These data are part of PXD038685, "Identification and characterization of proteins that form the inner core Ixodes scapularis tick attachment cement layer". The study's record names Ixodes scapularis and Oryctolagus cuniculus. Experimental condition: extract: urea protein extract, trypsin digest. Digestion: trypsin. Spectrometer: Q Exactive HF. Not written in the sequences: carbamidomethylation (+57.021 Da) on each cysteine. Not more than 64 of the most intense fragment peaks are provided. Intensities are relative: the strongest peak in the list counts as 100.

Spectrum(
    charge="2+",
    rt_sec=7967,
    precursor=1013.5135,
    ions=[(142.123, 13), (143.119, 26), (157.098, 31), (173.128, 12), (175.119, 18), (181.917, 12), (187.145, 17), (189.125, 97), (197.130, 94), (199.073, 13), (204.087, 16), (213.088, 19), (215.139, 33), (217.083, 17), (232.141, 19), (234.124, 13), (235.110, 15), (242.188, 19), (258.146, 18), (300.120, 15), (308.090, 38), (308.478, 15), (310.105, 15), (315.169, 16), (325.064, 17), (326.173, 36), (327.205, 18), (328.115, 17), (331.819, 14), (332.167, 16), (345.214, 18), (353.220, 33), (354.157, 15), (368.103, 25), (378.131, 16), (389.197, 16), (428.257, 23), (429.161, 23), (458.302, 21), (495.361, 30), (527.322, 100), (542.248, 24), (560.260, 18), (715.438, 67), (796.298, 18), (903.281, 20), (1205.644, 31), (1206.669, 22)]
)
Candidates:
1. LTESENFDDFLKELGVGL 90%
Modifications: none
Monoisotopic mass: 2024.9943 Da
Precursor mass error: +9.0 ppm
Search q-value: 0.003
Protein: Fatty acid-binding protein (8043635, B7QMW0)
Position in protein: 11-28
Order taken from the database: L1-T2, E3-E5, N6-F7, D8-L11, K12-E13, G15-V16, G17-L18
Interpreted peaks:
187.145,a2
189.125,y2
197.130,b2-H2O
215.139,b2
326.173,b3-H2O
327.205,y4-H2O
345.214,y4
378.131,internal FDD
458.302,y5
542.248,b5-H2O
560.260,b5
715.438,y7
1205.644,y11